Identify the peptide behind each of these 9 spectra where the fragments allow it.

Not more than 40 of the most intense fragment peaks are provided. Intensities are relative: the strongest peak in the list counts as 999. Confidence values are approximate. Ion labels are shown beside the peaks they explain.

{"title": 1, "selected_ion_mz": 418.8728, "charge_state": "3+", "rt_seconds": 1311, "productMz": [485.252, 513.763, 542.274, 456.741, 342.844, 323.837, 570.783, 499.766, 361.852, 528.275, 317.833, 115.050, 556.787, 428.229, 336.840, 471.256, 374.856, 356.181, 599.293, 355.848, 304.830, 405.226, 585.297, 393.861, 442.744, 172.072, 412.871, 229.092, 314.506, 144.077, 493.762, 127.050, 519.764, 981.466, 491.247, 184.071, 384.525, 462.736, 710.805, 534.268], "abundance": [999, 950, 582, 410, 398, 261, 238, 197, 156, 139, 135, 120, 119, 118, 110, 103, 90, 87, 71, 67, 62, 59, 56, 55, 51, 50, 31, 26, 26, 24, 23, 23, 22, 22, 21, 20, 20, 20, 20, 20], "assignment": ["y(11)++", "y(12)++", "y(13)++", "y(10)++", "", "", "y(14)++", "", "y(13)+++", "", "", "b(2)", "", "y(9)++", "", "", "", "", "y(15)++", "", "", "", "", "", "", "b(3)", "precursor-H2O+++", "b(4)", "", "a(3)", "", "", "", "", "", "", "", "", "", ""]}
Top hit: GGGGGGGGGGRGPQAR (90%)
Monoisotopic mass: 1253.5973 Da
Error: -0.6 ppm
Explained intensity: 63%
Measured neutral mass: 1253.597 Da

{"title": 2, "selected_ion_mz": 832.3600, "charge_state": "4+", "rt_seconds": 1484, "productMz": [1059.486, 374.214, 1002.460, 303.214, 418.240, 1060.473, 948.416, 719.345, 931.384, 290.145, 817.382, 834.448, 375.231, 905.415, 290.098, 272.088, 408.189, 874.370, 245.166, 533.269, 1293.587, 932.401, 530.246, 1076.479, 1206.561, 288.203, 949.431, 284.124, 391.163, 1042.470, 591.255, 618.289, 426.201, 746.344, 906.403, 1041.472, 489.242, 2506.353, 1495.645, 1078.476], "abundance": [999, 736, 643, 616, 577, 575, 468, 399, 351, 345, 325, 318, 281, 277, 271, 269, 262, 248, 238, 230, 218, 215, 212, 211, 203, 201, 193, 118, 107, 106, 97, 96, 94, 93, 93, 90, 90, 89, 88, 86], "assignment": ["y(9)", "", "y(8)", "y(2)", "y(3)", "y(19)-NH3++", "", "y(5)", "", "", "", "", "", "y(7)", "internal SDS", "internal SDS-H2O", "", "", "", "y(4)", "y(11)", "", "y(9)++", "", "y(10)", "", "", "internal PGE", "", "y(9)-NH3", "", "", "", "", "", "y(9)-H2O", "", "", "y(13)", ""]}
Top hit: PMNYGPGHGYDGEERAVSDSFGPGEWDDRK at M+1 (60%) or PMN[Deamidated]YGPGHGYDGEERAVSDSFGPGEWDDRK (25%)
The extra dalton could be deamidation or an isotope peak.
Measured neutral mass: 3325.411 Da (M+1 peak)

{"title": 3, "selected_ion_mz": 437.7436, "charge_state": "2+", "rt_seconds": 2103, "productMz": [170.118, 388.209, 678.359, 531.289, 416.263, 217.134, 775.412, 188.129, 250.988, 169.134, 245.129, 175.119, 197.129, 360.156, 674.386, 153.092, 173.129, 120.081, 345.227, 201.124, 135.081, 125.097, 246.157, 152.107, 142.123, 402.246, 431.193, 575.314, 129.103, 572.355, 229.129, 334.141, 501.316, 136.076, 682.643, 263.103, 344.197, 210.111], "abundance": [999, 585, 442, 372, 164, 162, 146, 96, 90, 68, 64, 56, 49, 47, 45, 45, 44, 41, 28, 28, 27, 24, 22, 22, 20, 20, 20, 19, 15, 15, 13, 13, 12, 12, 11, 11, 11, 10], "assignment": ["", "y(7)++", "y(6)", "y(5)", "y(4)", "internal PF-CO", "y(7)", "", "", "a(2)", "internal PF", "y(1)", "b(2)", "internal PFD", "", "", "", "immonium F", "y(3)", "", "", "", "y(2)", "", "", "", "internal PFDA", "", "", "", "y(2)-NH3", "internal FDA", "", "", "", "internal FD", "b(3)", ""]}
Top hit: VPFDAVAR (99%)
Monoisotopic mass: 873.4709 Da
Error: +2.1 ppm
Explained intensity: 60%
Measured neutral mass: 873.473 Da

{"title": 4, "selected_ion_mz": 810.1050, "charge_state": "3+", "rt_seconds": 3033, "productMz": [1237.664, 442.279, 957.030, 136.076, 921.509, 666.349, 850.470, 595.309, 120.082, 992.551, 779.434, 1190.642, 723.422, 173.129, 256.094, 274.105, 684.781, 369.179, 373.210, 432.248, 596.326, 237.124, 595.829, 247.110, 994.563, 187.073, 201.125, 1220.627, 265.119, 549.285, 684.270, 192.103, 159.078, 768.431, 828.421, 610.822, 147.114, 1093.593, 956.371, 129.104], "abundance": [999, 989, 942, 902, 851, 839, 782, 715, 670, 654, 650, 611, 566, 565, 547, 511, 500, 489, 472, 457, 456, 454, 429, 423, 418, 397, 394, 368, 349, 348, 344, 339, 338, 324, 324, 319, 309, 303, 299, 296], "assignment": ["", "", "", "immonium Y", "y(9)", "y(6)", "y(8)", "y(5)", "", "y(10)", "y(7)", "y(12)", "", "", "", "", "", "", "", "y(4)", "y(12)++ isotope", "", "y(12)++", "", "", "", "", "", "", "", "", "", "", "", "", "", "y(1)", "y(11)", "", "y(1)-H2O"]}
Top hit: [Carbamyl]-SGLNVLRVINEPTAAALAYGLDK (90%)
Monoisotopic mass: 2427.3122 Da
Error: -7.8 ppm
Explained intensity: 39%
Measured neutral mass: 2427.293 Da

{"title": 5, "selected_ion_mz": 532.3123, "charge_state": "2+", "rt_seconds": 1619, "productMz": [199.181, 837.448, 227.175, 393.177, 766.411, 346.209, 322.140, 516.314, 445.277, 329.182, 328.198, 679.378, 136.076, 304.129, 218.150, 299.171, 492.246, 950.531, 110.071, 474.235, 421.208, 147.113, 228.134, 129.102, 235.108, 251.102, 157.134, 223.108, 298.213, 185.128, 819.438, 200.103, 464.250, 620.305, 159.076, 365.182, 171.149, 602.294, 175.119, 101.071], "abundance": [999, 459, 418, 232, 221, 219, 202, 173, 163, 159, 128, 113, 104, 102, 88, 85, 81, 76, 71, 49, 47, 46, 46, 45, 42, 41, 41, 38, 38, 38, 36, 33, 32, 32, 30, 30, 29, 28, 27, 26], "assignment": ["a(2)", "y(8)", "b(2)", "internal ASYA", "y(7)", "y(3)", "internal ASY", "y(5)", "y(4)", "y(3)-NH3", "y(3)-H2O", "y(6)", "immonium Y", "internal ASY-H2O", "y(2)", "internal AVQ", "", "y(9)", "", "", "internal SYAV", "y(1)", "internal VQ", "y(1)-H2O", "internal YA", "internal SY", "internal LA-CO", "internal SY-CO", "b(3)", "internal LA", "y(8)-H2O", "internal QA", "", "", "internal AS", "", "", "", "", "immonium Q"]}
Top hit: LLASYAVQAK (99%)
Monoisotopic mass: 1062.6073 Da
Error: +2.5 ppm
Explained intensity: 92%
Measured neutral mass: 1062.610 Da

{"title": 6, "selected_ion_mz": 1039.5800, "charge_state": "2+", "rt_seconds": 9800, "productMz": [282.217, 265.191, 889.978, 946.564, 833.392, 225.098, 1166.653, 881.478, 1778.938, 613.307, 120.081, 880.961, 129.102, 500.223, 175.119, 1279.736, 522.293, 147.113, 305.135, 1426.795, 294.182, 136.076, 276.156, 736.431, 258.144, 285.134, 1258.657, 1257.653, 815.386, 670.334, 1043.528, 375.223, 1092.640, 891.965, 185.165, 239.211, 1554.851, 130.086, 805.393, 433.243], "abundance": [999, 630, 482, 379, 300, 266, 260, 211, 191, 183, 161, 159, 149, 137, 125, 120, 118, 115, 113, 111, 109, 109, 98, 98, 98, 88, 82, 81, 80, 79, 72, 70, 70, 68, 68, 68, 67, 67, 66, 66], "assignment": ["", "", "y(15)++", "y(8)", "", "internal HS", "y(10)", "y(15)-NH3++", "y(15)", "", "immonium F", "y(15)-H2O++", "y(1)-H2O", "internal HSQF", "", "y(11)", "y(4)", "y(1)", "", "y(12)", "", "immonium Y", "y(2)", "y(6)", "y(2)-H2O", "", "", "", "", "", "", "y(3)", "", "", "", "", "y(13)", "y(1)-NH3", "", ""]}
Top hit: [Carbamyl]-KKHSQFIGYPITLFVEK (90%)
Monoisotopic mass: 2077.1360 Da
Error: +4.5 ppm
Explained intensity: 51%
Measured neutral mass: 2077.145 Da

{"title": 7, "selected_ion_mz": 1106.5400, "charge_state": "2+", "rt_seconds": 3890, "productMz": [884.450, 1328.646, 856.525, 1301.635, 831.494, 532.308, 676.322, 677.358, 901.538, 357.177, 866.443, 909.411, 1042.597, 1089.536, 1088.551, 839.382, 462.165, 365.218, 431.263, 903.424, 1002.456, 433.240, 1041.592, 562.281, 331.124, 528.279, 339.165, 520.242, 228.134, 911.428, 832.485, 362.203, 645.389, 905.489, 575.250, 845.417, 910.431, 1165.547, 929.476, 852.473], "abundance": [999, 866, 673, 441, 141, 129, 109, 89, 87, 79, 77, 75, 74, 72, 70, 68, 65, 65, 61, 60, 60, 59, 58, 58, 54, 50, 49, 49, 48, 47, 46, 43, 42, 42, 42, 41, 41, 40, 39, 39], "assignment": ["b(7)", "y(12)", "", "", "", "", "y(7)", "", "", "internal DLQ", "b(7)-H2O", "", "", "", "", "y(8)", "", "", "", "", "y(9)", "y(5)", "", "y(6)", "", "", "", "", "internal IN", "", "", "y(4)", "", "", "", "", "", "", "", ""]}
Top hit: [Acetyl]-SDLQLERINVYYNEATGGK (90%)
Monoisotopic mass: 2211.0808 Da
Error: -6.9 ppm
Explained intensity: 47%
Measured neutral mass: 2211.065 Da

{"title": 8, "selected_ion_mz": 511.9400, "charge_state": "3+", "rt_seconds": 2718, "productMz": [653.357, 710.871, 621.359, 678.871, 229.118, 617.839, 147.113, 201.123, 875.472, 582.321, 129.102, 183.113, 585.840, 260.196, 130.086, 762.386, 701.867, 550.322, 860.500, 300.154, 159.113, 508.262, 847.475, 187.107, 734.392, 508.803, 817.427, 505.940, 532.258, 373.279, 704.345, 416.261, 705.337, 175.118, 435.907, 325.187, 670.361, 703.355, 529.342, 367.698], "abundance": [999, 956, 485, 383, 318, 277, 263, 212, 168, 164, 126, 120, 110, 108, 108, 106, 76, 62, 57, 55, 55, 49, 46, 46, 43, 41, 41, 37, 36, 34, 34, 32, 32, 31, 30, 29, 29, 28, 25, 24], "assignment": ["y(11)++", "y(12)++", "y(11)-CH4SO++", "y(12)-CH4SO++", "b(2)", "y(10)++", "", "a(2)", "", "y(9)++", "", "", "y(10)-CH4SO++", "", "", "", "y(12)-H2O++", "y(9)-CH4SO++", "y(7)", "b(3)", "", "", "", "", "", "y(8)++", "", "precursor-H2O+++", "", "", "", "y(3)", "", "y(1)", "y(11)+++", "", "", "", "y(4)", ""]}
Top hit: LDAAM[Oxidation]RPSFLQLR (90%)
Monoisotopic mass: 1532.8133 Da
Error: -9.9 ppm
Explained intensity: 74%
Measured neutral mass: 1532.798 Da

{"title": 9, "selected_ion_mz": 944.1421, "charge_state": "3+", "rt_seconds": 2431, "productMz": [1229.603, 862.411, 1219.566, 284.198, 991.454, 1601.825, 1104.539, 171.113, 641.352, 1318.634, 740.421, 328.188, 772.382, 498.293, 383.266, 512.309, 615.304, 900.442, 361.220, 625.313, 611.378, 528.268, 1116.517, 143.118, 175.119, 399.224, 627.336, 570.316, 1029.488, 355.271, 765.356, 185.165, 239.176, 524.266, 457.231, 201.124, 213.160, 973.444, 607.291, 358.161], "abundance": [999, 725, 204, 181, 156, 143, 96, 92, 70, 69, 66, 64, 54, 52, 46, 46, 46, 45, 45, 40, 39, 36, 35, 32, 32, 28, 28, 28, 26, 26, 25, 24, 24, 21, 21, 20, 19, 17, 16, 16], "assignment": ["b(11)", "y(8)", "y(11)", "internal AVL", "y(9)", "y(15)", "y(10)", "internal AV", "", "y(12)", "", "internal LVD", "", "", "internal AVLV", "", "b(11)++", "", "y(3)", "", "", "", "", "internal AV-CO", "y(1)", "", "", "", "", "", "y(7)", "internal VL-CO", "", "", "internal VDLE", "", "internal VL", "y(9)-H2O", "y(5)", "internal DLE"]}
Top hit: [Acetyl]-NEASGGRYVPRAVLVDLEPGTMDSVR (90%)
Monoisotopic mass: 2829.4079 Da
Error: -1.2 ppm
Explained intensity: 82%
Measured neutral mass: 2829.404 Da

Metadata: Species sampled: Homo sapiens. Acquired with HCD fragmentation.